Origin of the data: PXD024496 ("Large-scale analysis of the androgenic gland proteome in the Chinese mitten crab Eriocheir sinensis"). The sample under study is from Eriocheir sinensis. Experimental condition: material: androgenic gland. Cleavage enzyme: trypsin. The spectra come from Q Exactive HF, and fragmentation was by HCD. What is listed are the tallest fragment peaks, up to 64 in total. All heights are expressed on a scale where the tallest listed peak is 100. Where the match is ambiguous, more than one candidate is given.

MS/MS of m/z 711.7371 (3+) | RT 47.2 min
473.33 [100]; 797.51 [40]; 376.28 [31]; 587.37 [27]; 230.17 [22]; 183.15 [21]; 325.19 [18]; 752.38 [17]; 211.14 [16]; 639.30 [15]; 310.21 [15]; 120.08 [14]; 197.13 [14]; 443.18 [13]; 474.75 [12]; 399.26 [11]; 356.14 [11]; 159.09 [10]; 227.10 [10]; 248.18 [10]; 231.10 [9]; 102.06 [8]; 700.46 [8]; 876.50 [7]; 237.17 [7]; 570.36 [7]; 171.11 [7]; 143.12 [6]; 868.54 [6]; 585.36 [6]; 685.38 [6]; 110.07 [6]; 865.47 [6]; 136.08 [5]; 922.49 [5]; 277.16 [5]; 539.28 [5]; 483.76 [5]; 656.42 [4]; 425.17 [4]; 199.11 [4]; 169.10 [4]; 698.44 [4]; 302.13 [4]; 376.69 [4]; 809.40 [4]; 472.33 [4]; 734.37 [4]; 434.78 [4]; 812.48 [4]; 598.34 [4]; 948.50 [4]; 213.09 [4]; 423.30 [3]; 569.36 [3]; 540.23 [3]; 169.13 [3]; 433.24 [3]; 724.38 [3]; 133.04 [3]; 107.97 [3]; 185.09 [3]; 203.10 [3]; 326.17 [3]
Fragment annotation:
y(1) +K[TMT6plex]: 376.28
y(2) +P: 473.33
y(2)^2+: 237.17
y(3) +N: 587.37
y(4) +L: 700.46
y(5) +P: 797.51
y(5)^2+: 399.26
y(6) +A: 868.54
y(6)^2+: 434.78
b(2) +VA: 171.11
b(8): 809.40
b(9) +L: 922.49
y(3)-H2O: 569.36
a(2): 143.12
int(AP): 169.10
int(PV-CO): 169.13
int(PL-CO): 183.15
int(SP): 185.09
int(PV): 197.13
int(PE-CO): 199.11
int(TE-CO): 203.10
int(PL): 211.14
int(TE-H2O): 213.09
int(PE): 227.10
int(TE): 231.10
int(TEA): 302.13
int(PVL): 310.21
int(PLN): 325.19
int(PEE): 356.14
int(PVLL): 423.30
int(PEES): 443.18
int(PEESP): 540.23
int(PEESPV): 639.30
Imm-E: 102.06
cleaved tag: 230.17
Match: VAPEESPVLLTEAPLNPK[TMT6plex]
Estimated probability: 0.99
PTMs: a TMT 6/10/11-plex tag on K18
Theoretical neutral mass: 2132.1932 Da
Share of listed intensity explained: 73%
Bonds covered: 9 of 17
Protein match: Skeletal muscle actin 1 (ActSK1, A0A0B5J9E4)
Location: 97-114
Residues whose order the peaks leave open: V1-A2, P3-V8, L10-E12